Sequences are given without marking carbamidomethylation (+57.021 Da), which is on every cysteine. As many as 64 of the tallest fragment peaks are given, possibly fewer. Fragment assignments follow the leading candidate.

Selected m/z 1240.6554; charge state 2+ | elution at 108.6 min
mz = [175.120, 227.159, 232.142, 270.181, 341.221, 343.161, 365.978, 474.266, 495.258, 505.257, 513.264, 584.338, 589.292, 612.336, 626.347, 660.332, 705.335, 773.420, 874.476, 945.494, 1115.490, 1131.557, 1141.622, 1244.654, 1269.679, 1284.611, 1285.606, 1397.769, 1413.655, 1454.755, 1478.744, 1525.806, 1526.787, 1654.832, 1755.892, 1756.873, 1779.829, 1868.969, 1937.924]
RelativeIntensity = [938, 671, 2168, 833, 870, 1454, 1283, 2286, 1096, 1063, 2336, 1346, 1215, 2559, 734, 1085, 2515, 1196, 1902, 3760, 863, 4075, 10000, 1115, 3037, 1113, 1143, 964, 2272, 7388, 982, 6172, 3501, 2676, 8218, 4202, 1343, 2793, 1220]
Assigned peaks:
175.120  y1
232.142  y2
474.266  y4
589.292  y5
660.332  y6
773.420  y7
874.476  y8
945.494  y9
1141.622  y11
1269.679  y12
1454.755  y14
1525.806  y15
1654.832  y16
1755.892  y17
1868.969  y18
270.181  b3
341.221  b4
513.264  b6
612.336  b7
626.347  y12-H2O 2+
495.258  b6-H2O
584.338  a7
343.161  internal-VAGD
First choice: GLVAGDVITEAGQQPVATLADLEGR
P(correct): 99%
Modified residues: none
Theoretical neutral mass: 2479.2918 Da
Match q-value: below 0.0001
From protein: Probable periplasmic serine endoprotease DegP-like (Pden_1382, A1B1T9)
Location: 460-484
Stretches of unproven order: G1-V3, G5-D6, G12-Q13, P15-V16, L22-E23

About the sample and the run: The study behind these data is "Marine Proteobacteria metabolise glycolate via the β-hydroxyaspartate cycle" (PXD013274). Organism: Paracoccus denitrificans PD1222. Experimental condition: strain: PD1222; material: cells; time: mid-exponential phase; extract: SDS lysate, tryptic peptides (SP3). The proteins had been digested by trypsin. Note that the instrument was Q Exactive.